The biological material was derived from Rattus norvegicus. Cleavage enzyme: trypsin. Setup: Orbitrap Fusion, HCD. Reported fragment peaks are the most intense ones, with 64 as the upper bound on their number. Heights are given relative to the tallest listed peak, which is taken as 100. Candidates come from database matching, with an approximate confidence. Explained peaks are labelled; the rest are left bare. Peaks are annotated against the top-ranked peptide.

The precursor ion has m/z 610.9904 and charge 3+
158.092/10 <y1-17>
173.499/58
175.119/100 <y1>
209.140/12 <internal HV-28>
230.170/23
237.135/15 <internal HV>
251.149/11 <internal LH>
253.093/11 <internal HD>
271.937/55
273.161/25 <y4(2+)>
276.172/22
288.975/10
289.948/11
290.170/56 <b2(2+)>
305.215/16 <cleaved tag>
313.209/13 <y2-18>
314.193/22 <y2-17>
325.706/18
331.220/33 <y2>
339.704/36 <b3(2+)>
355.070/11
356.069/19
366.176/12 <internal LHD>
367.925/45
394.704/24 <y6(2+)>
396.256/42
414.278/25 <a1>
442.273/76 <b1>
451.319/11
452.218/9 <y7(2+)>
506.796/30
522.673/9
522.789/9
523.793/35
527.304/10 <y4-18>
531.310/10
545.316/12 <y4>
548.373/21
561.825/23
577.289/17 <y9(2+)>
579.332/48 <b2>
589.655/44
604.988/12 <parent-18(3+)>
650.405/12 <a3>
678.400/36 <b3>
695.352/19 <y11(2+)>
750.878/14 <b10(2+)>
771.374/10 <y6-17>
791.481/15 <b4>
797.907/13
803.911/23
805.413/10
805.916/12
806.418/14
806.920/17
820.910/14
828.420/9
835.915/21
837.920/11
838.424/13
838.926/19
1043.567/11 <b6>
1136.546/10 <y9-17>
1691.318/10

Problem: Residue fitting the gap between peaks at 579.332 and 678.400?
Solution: Between the peaks lies a gap of 99.068, matching valine (V), for which the residue mass is 99.068.

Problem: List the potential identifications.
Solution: (tmtpro)-HHVLHDQDVDRR (prob. 0.99)